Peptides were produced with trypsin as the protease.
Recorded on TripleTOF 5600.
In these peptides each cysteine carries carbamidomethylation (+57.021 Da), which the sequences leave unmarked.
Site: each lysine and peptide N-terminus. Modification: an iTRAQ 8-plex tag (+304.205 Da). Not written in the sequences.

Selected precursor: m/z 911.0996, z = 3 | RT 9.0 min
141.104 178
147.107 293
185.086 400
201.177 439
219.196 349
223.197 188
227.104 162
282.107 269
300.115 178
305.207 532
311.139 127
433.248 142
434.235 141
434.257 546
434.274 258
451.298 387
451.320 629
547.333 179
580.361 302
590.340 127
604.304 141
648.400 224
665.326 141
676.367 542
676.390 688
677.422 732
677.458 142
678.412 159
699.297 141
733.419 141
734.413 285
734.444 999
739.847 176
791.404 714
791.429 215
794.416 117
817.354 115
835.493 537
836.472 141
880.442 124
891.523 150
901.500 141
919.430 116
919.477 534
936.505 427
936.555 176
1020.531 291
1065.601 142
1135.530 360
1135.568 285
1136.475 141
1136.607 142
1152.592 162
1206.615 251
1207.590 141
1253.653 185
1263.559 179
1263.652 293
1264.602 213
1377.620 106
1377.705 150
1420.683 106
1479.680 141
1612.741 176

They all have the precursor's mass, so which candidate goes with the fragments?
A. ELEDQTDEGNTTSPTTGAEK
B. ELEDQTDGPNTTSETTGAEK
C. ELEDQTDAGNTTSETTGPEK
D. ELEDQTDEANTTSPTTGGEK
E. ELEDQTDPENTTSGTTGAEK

C, that is, ELEDQTDAGNTTSETTGPEK.

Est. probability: 99%
Peak assignments: PE internal = 227.104; b1 = 434.257; y1 = 451.320; b2 = 547.333; y2 = 580.361; a3 = 648.400; b3 = 676.390; y3 = 677.422; y4 = 734.444; b4 = 791.404; y5 = 835.493; b5 = 919.477; b6 = 1020.531; b7 = 1135.530; y8-NH3 = 1135.568; y8 = 1152.592; y9 = 1253.653; b10 = 1377.620